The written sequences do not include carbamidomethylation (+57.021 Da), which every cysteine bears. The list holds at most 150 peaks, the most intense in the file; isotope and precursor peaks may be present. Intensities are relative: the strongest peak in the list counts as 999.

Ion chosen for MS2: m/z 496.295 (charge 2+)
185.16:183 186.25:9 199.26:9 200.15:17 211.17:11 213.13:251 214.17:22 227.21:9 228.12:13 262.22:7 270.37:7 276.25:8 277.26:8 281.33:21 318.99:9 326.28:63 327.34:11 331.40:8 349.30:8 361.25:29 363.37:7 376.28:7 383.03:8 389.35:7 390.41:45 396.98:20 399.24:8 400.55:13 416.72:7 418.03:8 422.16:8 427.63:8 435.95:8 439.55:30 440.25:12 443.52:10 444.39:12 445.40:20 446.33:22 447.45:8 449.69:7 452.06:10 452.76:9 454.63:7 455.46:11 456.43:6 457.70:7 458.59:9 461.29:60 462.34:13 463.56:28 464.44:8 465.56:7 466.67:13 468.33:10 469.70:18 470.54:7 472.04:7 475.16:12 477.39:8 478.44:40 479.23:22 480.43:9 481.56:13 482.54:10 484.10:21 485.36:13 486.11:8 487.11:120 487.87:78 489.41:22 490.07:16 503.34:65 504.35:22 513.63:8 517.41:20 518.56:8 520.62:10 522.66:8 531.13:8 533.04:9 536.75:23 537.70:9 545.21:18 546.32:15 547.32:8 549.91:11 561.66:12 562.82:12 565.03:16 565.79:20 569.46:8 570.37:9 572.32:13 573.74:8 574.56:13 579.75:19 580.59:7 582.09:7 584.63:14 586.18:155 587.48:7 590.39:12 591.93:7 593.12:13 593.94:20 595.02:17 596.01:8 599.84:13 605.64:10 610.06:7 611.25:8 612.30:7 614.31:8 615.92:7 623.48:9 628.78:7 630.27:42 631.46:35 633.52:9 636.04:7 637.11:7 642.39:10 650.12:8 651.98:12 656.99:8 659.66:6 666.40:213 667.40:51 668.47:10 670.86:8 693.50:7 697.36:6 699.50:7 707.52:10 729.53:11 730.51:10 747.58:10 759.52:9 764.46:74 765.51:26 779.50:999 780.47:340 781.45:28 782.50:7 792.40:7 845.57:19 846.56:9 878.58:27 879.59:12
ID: IVLYGGIEK 0.99
Mods: none; Share of listed intensity explained: 56%; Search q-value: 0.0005
Fragment annotation: 185.16 [a2]; 213.13 [b2]; 326.28 [b3]; 390.41 [y7²⁺]; 446.33 [y4]; 447.45 [y4 13C]; 487.11 [precursor-H2O²⁺]; 489.41 [b4]; 503.34 [y5]; 504.35 [y5 13C]; 666.40 [y6]; 667.40 [y6 13C]; 779.50 [y7]; 780.47 [y7 13C]; 878.58 [y8]; 879.59 [y8 13C]

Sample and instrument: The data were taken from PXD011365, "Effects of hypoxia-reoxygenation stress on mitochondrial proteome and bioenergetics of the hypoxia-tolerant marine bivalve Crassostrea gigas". The origin of the sample is Magallana gigas. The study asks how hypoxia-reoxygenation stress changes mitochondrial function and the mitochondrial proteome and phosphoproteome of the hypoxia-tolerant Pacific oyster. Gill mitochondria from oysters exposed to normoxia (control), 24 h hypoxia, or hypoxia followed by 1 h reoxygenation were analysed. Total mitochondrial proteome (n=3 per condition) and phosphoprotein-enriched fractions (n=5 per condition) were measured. Enzyme used for proteolysis: trypsin. The fragment scans are low resolution (about ±0.5 m/z).